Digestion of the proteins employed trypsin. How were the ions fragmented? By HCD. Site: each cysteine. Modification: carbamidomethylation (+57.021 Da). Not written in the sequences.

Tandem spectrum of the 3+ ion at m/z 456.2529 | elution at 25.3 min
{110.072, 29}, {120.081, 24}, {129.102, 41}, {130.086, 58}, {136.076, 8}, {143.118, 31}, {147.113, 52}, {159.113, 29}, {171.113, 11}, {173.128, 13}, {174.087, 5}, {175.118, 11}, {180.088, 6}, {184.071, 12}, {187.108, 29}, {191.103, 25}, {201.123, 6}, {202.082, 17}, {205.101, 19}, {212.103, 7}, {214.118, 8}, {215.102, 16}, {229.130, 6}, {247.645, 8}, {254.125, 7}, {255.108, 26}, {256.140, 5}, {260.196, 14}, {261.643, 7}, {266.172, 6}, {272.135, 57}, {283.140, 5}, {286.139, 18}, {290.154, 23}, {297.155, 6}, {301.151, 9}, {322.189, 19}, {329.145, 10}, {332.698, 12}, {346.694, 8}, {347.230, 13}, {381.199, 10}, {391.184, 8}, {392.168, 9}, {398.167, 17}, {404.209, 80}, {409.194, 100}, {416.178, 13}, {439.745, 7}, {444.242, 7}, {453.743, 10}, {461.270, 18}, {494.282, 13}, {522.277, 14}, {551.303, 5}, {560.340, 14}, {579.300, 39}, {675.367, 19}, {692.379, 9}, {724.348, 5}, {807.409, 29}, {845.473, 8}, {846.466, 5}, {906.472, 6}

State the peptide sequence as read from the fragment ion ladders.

The 3+ precursor at m/z 456.2529 corresponds to a neutral mass of 1365.737 Da.

Series: y; read from: C-terminus; start: water plus a proton (19.018):
y1 147.113: +128.095 = K
y2 260.196: +113.083 = L/I
y3 347.230: +87.034 = S
y4 461.270: +114.040 = N
y5 560.340: +99.070 = V
y6 675.367: +115.027 = D
y8 845.473: +170.106 = maybe A + V, or G + L/I; order not shown
Last y -> MH+ (whole peptide): 521.27 = a gap of unknown composition

For the b series, read from the N-terminus and start from a proton (1.007):
b2 272.135: +271.128 = maybe D + R; order not shown
b3 409.194: +137.059 = H
b4 522.277: +113.083 = L/I
b5 579.300: +57.023 = G
b6 692.379: +113.079 = L/I
b7 807.409: +115.030 = D
b8 906.472: +99.063 = V

The steps fix [271.128]HLGLDVNSLK, where a mass stands for residues that they leave open. Read L as L or I.

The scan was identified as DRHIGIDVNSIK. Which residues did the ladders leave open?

- DR: calculated 271.128, observed 271.128
Calculated mass 1365.736 Da; observed 1365.737 Da.

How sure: confident, 99%
Peak annotations:
* 147.113 = y_1
* 260.196 = y_2
* 347.230 = y_3
* 461.270 = y_4
* 560.340 = y_5
* 675.367 = y_6
* 845.473 = y_8
* 272.135 = b_2
* 409.194 = b_3
* 205.101 = b_3++
* 522.277 = b_4
* 261.643 = b_4++
* 579.300 = b_5
* 290.154 = b_5++
* 692.379 = b_6
* 346.694 = b_6++
* 807.409 = b_7
* 404.209 = b_7++
* 906.472 = b_8
* 453.743 = b_8++
* 129.102 = y_1-H2O
* 130.086 = y_1-NH3
* 444.242 = y_4-NH3
* 254.125 = b_2-H2O
* 255.108 = b_2-NH3
* 391.184 = b_3-H2O
* 392.168 = b_3-NH3
* 381.199 = a_3
* 494.282 = a_4
* 551.303 = a_5
* 143.118 = IG-CO internal
* 171.113 = IG internal
* 173.128 = SI-CO internal
* 174.087 = NS-CO internal
* 184.071 = NS-H2O internal
* 187.108 = DV-CO internal
* 201.123 = SI internal
* 202.082 = NS internal
* 214.118 = VN internal
* 215.102 = DV internal
* 283.140 = VNS-H2O internal
* 286.139 = GID internal
* 301.151 = VNS internal
* 329.145 = DVN internal
* 416.178 = DVNS internal
* 110.072 = imm H